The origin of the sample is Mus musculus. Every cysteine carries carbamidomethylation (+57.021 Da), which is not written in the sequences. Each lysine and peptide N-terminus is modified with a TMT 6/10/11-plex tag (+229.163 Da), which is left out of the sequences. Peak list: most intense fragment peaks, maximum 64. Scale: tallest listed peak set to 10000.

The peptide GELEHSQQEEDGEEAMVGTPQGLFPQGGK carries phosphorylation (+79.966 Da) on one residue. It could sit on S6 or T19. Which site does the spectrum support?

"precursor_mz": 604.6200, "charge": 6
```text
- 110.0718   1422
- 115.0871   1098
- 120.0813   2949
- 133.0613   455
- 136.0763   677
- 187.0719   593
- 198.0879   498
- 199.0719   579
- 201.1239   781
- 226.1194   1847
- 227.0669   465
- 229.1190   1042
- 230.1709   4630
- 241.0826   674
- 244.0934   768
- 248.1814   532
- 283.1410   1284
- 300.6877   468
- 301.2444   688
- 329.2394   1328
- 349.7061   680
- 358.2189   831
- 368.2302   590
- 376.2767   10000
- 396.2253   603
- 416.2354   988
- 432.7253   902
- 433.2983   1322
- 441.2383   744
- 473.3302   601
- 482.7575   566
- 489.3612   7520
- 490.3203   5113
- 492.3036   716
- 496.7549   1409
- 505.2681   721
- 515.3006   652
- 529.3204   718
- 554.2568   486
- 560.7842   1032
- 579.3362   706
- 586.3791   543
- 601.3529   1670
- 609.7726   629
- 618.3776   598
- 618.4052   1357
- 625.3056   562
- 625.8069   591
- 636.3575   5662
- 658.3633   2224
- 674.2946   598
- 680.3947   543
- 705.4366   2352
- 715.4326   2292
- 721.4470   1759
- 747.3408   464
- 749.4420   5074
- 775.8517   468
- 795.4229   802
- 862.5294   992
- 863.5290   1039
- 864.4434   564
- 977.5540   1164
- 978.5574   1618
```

S6, not T19, is consistent with b8++ at 609.7726 and b9++ at 674.2946. S6 is the site: GELEHS[+79.9663]QQEEDGEEAMVGTPQGLFPQGGK.

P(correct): 99%
Ions assigned: 376.28 is y1 | 433.30 is y2 | 490.32 is y3 | 618.38 is y4 | 715.43 is y5 | 358.22 is y5++ | 416.24 is b2 | 529.32 is b3 | 658.36 is b4 | 795.42 is b5 | 609.77 is b8++ | 674.29 is b9++ | 601.35 is y4-NH3 | 349.71 is y5-NH3++ | 864.44 is b6-H3PO4 | 432.73 is b6-H3PO4++ | 496.75 is b7-H3PO4++ | 560.78 is b8-H3PO4++ | 625.31 is b9-H3PO4++ | 747.34 is b11-H3PO4++ | 775.85 is b12-H3PO4++ | 187.07 is int GE | 226.12 is int PQ | 283.14 is int PQG | 396.23 is int PQGL | 110.07 is H immonium | 120.08 is F immonium | 230.17 is intact tag | 625.81 is b9-H3PO4++ isotope